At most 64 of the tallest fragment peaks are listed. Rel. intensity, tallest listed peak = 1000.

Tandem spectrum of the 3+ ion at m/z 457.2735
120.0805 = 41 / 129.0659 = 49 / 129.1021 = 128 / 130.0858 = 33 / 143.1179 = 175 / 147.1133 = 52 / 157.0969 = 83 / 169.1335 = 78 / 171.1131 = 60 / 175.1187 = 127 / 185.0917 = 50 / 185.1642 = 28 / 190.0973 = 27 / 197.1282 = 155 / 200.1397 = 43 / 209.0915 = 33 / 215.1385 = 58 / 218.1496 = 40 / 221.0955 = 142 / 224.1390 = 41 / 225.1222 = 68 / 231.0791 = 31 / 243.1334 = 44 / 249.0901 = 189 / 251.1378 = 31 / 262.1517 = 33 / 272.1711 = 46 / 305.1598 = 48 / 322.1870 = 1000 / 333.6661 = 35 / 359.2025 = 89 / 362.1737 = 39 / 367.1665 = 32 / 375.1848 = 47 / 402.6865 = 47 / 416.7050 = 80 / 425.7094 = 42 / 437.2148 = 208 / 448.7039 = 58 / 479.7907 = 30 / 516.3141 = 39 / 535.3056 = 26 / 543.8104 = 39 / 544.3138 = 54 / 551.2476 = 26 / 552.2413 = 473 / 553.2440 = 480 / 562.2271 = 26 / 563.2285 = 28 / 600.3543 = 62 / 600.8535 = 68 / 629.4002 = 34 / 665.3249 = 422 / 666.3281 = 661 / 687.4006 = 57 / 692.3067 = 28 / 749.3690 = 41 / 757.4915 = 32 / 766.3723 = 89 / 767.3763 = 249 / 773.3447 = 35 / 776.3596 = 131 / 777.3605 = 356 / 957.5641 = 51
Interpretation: AVIEAEKIAQVAK 0.90
Calculated mass: 1368.7977 Da | Precursor error: +0.7 ppm | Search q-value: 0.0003 | Protein match: Erlin-1 (ERLIN1, O75477) | Protein positions: 216-228 | Protein's organism: Homo sapiens | Precursor neutral mass: 1368.799 Da | Order not fixed by the main ion series: A1-V2, A5-E6, A9-V11
Peak annotations:
129.10	y1-18
130.09	y1-17
143.12	a2
147.11	y1
171.11	b2
200.14	y2-18
218.15	y2
516.31	y5
535.31	y10-17^2
543.81	y10^2
600.35	y11^2
600.85	y11^2 iso1
629.40	y6
757.49	y7
957.56	y9

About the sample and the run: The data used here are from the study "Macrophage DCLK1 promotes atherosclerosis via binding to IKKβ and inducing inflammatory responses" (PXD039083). The specimen is from Homo sapiens. Sample details: strain: HEK293T; material: cell lysate immunoprecipitate; genotype: Flag-DCLK1 overexpression; extract: co-immunoprecipitation. Digest: trypsin. Instrument: Q Exactive Plus (fragmentation by HCD).